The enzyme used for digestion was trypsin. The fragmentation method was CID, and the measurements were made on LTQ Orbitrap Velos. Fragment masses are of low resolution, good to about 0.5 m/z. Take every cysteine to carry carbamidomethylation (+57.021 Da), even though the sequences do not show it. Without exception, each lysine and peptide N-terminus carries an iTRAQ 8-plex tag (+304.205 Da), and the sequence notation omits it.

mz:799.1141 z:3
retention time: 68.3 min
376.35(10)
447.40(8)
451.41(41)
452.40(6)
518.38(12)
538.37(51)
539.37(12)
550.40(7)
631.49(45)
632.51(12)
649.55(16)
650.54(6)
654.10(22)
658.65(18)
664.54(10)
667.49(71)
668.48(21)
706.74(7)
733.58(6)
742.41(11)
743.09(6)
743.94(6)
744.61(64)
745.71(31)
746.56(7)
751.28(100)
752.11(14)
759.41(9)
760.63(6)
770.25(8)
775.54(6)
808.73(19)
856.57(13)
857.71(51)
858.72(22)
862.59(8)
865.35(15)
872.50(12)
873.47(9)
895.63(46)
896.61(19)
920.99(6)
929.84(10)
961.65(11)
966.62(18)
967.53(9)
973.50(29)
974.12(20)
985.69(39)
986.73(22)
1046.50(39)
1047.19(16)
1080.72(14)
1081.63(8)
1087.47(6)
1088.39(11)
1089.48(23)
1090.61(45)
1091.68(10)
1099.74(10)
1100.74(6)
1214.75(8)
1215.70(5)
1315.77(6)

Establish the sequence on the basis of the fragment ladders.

In neutral form, the 3+ precursor at m/z 799.1141 has a mass of 2394.320 Da.

We read the y series from the C-terminus, starting from water plus a proton (19.018):
y1 451.41: +432.39 = K(+304.21)
y2 538.37: +86.96 = S
y3 667.49: +129.12 = E
y5 895.63: +228.14 = tentatively D + L/I, or E + V, or M + P, or N + N, order unknown
y6 966.62: +70.99 = A
y7 1080.72: +114.10 = N
Remaining mass between the last y ion and MH+: 1314.61 = an unresolved gap

b series read N-terminus first; origin at a proton (1.007):
b1 376.35: +375.34 = A with the terminal +304.21
b2 447.40: +71.05 = A
b3 518.38: +70.98 = A
b4 631.49: +113.11 = L/I
b5 744.61: +113.12 = L/I
b6 857.71: +113.10 = L/I
b7 985.69: +127.98 = Q
b8 1099.74: +114.05 = N
b9 1214.75: +115.01 = D
b10 1315.77: +101.02 = T

Putting the steps together: AAALLLQNDTNA{228.14}ESK. This is not a full sequence. L = Leu or Ile.

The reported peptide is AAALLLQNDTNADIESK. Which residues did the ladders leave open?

228.14 Da is DI, whose residues add up to 228.111.
Calculated mass 2394.322 Da; observed 2394.320 Da.

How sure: 99%
Peak identities:
- 751.28: b12++
- 667.49: y3
- 744.61: b5
- 538.37: y2
- 857.71: b6
- 895.63: y5
- 631.49: b4
- 451.41: y1
- 985.69: b7
- 745.71: b5 M+1
- 973.50: b16++
- 986.73: b7 M+1
- 858.72: b6 M+1
- 668.48: y3 M+1
- 896.61: y5 M+1
- 808.73: b13++
- 658.65: b10++
- 966.62: y6
- 865.35: b14++
- 1080.72: y7
- 632.51: b4 M+1
- 518.38: b3
- 539.37: y2 M+1
- 929.84: b15++
- 1099.74: b8
- 376.35: b1
- 967.53: y6 M+1
- 770.25: y11++
- 447.40: b2
- 1214.75: b9
- 1081.63: y7 M+1
- 550.40: b8++
- 452.40: y1 M+1
- 1100.74: b8 M+1
- 1315.77: b10
- 1215.70: b9 M+1